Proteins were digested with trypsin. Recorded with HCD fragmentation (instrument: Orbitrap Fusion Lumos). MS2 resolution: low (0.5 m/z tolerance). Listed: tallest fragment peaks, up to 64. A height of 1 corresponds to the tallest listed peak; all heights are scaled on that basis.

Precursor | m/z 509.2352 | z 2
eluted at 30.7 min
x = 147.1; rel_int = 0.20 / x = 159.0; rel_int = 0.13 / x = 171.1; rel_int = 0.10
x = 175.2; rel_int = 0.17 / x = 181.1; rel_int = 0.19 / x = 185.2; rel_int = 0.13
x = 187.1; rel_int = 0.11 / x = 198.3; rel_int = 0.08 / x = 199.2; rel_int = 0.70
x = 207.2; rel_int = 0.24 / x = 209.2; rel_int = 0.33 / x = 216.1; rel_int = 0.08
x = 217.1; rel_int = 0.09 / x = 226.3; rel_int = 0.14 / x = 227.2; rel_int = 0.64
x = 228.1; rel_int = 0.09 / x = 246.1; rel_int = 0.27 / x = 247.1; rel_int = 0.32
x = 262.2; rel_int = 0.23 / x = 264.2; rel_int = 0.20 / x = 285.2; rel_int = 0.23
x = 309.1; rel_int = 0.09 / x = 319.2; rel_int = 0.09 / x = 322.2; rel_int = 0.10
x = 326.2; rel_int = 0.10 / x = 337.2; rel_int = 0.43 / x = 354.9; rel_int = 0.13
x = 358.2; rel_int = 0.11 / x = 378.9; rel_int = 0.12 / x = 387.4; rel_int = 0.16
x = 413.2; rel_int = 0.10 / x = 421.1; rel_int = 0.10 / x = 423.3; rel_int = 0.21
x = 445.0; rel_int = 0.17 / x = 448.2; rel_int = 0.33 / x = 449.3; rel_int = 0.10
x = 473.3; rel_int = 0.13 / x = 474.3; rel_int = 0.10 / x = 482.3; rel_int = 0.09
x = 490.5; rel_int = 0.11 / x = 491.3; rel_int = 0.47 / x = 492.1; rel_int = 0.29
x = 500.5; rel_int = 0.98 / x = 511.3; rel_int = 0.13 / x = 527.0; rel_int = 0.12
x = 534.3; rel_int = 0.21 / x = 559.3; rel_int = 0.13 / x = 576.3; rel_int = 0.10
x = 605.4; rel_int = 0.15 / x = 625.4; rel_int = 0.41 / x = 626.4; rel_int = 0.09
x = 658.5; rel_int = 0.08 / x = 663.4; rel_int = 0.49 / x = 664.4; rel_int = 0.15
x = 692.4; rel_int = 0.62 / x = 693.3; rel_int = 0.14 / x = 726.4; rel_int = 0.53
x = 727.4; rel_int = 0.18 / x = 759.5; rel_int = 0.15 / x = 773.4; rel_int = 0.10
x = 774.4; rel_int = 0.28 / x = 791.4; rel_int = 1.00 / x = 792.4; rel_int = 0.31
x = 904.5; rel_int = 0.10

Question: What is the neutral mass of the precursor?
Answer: The m/z less the proton mass (1.00728), all multiplied by 2, is 1016.456 Da.

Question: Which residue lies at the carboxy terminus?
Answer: The residue is lysine (K).

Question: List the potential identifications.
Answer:
1. EPQSQWDK | very strong, 99%

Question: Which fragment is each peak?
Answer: 147.1 = y1 | 159.0 = imm(W) | 199.2 = a2 | 209.2 = b2-H2O | 227.2 = b2 | 262.2 = y2 | 337.2 = b3-H2O | 445.0 = y7^2 | 448.2 = y3 | 449.3 = y3+i | 500.5 = prec-H2O^2 | 559.3 = y4-NH3 | 576.3 = y4 | 663.4 = y5 | 664.4 = y5+i | 773.4 = y6-H2O | 774.4 = y6-NH3 | 791.4 = y6 | 792.4 = y6+i